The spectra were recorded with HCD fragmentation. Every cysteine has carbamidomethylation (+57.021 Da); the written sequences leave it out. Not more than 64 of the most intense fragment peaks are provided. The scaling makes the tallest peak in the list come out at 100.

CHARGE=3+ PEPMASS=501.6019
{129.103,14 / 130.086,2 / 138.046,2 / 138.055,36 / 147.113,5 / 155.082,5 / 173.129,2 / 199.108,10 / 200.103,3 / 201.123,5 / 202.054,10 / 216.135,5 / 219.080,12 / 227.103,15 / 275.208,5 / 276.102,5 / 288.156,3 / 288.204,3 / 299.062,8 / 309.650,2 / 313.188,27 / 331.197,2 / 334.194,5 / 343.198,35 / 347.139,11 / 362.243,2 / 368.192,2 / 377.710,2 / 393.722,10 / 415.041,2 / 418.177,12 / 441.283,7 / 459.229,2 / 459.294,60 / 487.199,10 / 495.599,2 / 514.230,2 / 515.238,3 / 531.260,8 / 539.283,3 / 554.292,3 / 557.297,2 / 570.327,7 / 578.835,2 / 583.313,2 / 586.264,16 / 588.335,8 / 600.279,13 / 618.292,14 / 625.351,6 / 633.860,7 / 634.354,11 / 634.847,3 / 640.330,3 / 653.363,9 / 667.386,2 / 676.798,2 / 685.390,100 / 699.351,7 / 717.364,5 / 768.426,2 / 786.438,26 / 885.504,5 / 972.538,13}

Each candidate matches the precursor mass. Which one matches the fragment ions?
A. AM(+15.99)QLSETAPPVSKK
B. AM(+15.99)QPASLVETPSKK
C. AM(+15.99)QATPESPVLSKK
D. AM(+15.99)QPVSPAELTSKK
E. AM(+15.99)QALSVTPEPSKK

E = AM(+15.99)QALSVTPEPSKK. Match counts for b and y ions: 6 for A, 8 for B, 7 for C, 6 for D and 18 for E.

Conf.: 0.99
Assigned peaks:
129.10 y1-H2O
130.09 y1-NH3
147.11 y1
155.08 b2-CH4SO
173.13 int(LS-CO)
199.11 int(TP)
200.10 int(QA)
201.12 int(LS)
216.14 int(SK)
219.08 b2
227.10 int(PE)
275.21 y2
276.10 int(M(+15.99)Q)
288.16 int(SVT)
313.19 int(QAL)
334.19 y6-H2O++
343.20 y6++
347.14 b3
362.24 y3
393.72 y7++
418.18 b4
441.28 y4-H2O
459.29 y4
495.60 parent-H2O+++
514.23 b5-NH3
531.26 b5
539.28 int(PEPSK)
554.29 b6-CH4SO
570.33 y5-H2O
578.84 y11++
588.34 y5
600.28 b6-H2O
618.29 b6
633.86 y12-H2O++
634.35 y12-NH3++
653.36 b7-CH4SO
685.39 y6
699.35 b7-H2O
717.36 b7
768.43 y7-H2O
786.44 y7
885.50 y8
972.54 y9